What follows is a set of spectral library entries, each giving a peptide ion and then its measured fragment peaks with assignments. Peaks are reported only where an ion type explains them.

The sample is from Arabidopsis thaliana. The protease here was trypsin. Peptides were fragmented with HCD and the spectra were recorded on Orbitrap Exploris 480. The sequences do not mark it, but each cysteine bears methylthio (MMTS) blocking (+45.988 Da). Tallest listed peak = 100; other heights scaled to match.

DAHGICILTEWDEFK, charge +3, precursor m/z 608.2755
120.081 81 imm F
129.103 32 y_1-H2O
130.086 11 y_1-NH3
147.113 31 y_1
159.092 25 imm W
294.182 31 y_2
324.132 18 b_3
381.155 25 b_4
431.157 13 internal EWD
494.238 43 b_5
538.254 27 y_4
643.235 100 b_6
724.335 41 y_5
728.326 18 a_7
756.320 55 b_7
853.381 18 y_6
954.428 54 y_7
Chance of being right: 0.99

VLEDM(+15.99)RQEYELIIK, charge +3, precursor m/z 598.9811
129.103 33 y_1-H2O
130.087 16 y_1-NH3
136.076 21 imm Y
147.113 43 y_1
185.165 100 a_2
213.160 26 b_2
215.140 8 internal LE-CO
227.177 3 internal LI
242.188 3 y_2-H2O
243.134 3 internal LE
260.198 34 y_2
293.115 7 internal EY
373.283 8 y_3
486.366 7 y_4
637.860 13 y_10-CH4SO++
669.859 18 y_10++
695.376 7 y_11-CH4SO++
727.374 14 y_11++
759.896 36 y_12-CH4SO++
778.477 4 y_6
782.891 7 y_12-H2O++
791.896 46 y_12++
816.439 19 y_13-CH4SO++
816.938 23 y_13-CH4SO++ iso1
848.435 26 y_13++
Chance of being right: 0.95

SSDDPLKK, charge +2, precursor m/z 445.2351
129.103 91 y_1-H2O
130.087 27 y_1-NH3
147.077 68 a_2
147.113 37 y_1
157.061 10 b_2-H2O
175.072 51 b_2
203.067 14 internal SD
272.089 13 b_3-H2O
275.209 23 y_2
326.171 9 internal DPL
328.115 10 internal DDP
339.241 10 internal PLK
401.720 18 y_7++
405.126 16 b_4
485.346 100 y_4
600.375 18 y_5
715.400 52 y_6
802.433 33 y_7
Chance of being right: 0.99